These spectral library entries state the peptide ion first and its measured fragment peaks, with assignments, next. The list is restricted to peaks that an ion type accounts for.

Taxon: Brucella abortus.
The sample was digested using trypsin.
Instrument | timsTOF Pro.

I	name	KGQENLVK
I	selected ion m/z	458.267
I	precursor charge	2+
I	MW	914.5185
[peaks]
915.528  94 (precursor)
787.431  100 (y7)
769.428  17 (b7)
752.394  9 (b7-NH3)
741.428  17 (a7)
713.391  6 (y6-NH3)
670.351  54 (b6)
653.317  14 (b6-NH3)
642.359  32 (a6)
557.265  23 (b5)
540.242  27 (b5-NH3)
449.751  23 (precursor-NH3²⁺)
429.175  8 (int GQEN)
426.202  6 (b4-NH3)
246.180  6 (y2)
$$$$
Confidence in the match: probable

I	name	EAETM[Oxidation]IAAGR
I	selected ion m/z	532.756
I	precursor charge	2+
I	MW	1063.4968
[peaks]
935.464  14 (y9)
864.422  22 (y8)
800.422  16 (y8-CH4SO)
735.386  26 (y7)
691.289  10 (b6)
671.378  38 (y7-CH4SO)
634.332  58 (y6)
560.195  12 (b5-H2O)
487.300  100 (y5)
374.214  46 (y4)
368.193  10 (y7²⁺)
330.131  12 (b3)
303.172  30 (y3)
$$$$
Confidence in the match: confident

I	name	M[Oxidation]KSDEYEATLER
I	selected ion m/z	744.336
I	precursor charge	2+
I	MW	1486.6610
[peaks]
718.365  100 (y6)
661.803  96 (y11-H2O²⁺)
657.277  49 (b11²⁺)
607.236  46 (b5)
590.211  68 (b5-NH3)
478.193  47 (b4)
304.160  59 (y2)
$$$$
Confidence in the match: confident

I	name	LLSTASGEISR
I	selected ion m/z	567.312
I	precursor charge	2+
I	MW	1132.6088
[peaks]
1020.539  8 (y10)
907.447  100 (y9)
889.432  8 (y9-H2O)
820.412  21 (y8)
803.392  3 (y8-NH3)
719.368  33 (y7)
701.354  3 (y7-H2O)
648.332  41 (y6)
631.296  2 (y6-NH3)
561.299  20 (y5)
558.308  2 (precursor-H2O²⁺)
454.227  1 (y9²⁺)
445.220  5 (y9-H2O²⁺)
401.708  2 (y8-H2O²⁺)
375.233  1 (y3)
373.208  2 (int LSTA)
$$$$
Confidence in the match: confident

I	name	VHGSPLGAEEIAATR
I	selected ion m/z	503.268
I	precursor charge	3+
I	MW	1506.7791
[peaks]
917.469  17 (y9)
848.422  53 (b9)
789.412  28 (y7)
771.402  23 (y7-H2O)
719.384  45 (b8)
660.373  100 (y6)
648.346  97 (b7)
642.356  18 (y6-H2O)
531.327  85 (y5)
478.239  29 (b5)
418.238  61 (y4)
381.189  32 (b4)
276.165  18 (y2)
237.134  10 (b2)
$$$$
Confidence in the match: confident

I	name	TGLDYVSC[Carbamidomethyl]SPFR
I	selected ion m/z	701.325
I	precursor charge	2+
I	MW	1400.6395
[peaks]
1130.494  47 (y9)
1015.469  39 (y8)
965.404  4 (b9-H2O)
852.402  63 (y7)
753.333  100 (y6)
736.349  10 (b7)
692.323  9 (precursor-H2O²⁺)
666.302  19 (y5)
649.318  25 (b6)
631.310  6 (b6-H2O)
621.323  10 (a6)
550.253  38 (b5)
532.240  11 (b5-H2O)
522.255  10 (a5)
508.241  6 (y8²⁺)
506.271  17 (y4)
419.238  4 (y3)
402.207  5 (y3-NH3)
387.187  22 (b4)
378.166  4 (int DYV)
369.180  7 (b4-H2O)
279.098  5 (int DY)
272.162  8 (b3)
$$$$
Confidence in the match: confident